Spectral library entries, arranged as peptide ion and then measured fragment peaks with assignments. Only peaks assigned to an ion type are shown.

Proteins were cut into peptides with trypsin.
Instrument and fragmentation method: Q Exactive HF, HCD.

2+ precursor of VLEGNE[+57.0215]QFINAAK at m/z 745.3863
120.081 = 17% imm F
129.102 = 19% y1-H2O
130.086 = 12% y1-NH3
147.113 = 18% y1
172.072 = 7% internal GN
185.165 = 100% a2
201.124 = 7% y2-NH3
213.160 = 47% b2
215.139 = 21% internal LE-CO
218.150 = 16% y2
243.133 = 8% internal LE
289.187 = 15% y3
386.204 = 8% y4-NH3
403.231 = 48% y4
429.173 = 7% internal NE[+57.0215]Q
516.314 = 32% y5
663.385 = 34% y6
687.342 = 10% y12-NH3++
774.412 = 9% y7-NH3
791.437 = 17% y7
977.503 = 16% y8
1091.547 = 13% y9
1148.567 = 24% y10
1277.603 = 19% y11
How sure: very likely, 90%